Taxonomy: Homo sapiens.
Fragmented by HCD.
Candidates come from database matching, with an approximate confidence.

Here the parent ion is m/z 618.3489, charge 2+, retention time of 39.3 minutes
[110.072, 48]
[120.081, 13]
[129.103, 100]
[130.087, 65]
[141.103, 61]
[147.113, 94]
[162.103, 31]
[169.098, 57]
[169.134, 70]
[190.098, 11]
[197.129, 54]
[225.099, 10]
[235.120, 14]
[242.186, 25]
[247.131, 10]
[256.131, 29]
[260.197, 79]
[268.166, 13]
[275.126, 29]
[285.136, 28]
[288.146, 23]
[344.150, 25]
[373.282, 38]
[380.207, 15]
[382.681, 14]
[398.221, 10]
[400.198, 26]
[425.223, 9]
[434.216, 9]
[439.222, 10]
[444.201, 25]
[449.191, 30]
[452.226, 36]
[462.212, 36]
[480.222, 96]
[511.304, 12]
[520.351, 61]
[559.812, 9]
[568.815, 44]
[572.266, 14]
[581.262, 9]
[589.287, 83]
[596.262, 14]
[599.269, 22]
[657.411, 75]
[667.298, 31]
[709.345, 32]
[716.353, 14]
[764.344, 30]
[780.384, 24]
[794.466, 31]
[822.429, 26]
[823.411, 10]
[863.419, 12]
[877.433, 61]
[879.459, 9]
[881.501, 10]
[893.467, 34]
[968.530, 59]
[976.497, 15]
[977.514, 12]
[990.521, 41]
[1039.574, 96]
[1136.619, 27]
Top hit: VPASSHHFLLK
Confidence: 0.99
Explained intensity: 66% | Bond coverage: 10 of 10 | Protein match: Leucine-rich repeat and fibronectin type-III domain-containing protein 4 (LRFN4, Q6PJG9) | Species: Homo sapiens | Observed mass: 1234.683 Da | Order not shown by the fragments: none
Labelled peaks: 110.07 immonium H, 120.08 immonium F, 129.10 y1-H2O, 130.09 y1-NH3, 141.10 PA-CO internal, 147.11 y1, 169.10 PA internal, 169.13 a2, 197.13 b2, 225.10 SH internal, 242.19 y2-H2O, 247.13 HH-CO internal, 256.13 PAS internal, 260.20 y2, 268.17 b3, 275.13 HH internal, 285.14 HF internal, 373.28 y3, 398.22 HFL internal, 449.19 SSHH internal, 480.22 PASSH internal, 511.30 HFLL internal, 520.35 y4, 559.81 y10-H2O²⁺, 568.82 y10²⁺, 657.41 y5, 716.35 b7, 794.47 y6, 863.42 b8, 881.50 y7, 968.53 y8, 976.50 b9, 1039.57 y9, 1136.62 y10